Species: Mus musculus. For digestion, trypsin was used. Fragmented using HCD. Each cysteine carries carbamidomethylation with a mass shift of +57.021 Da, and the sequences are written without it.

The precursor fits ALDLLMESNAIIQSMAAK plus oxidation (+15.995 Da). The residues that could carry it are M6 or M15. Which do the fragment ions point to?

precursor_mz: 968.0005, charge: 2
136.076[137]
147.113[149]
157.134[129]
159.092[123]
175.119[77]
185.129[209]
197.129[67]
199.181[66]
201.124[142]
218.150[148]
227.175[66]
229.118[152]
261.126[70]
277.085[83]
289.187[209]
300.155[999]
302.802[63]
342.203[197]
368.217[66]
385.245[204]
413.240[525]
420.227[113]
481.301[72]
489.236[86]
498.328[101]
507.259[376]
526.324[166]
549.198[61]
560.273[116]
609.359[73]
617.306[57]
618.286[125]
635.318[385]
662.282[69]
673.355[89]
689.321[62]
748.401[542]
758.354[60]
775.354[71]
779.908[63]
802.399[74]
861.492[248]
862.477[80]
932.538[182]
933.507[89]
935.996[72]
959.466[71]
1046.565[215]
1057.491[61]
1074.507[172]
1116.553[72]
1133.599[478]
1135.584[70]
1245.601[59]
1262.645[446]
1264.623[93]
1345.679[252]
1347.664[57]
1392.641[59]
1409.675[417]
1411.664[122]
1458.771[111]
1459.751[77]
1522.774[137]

ALDLLM[Oxidation]ESNAIIQSMAAK, modified at M6. y7 at 748.401, y11 at 1133.599 and y12 at 1262.645 can be matched with the modification on M6, but not with it on M15.

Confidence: firm, 99%
Ion assignments: {"y1": 147.113, "y2": 218.150, "y3": 289.187, "y4": 420.227, "y5": 507.259, "y6": 635.318, "y7": 748.401, "y8": 861.492, "y10": 1046.565, "y11": 1133.599, "y12": 1262.645, "y13": 1409.675, "b2": 185.129, "b3": 300.155, "b4": 413.240, "b5": 526.324, "b6": 673.355, "b7": 802.399, "b10": 1074.507, "y2-NH3": 201.124, "y6-H2O": 617.306, "y6-NH3": 618.286, "y13-CH4SO": 1345.679, "y13-NH3": 1392.641, "y14-CH4SO": 1458.771, "b6-CH4SO": 609.359, "b10-NH3": 1057.491, "a2": 157.134, "a4": 385.245, "a5": 498.328, "precursor-CH4SO²⁺": 935.996, "int LL-CO": 199.181, "int LL": 227.175, "int LD": 229.118, "int LM[Oxidation]": 261.126, "int M[Oxidation]E": 277.085, "int LDL": 342.203, "int DLLM[Oxidation]": 489.236}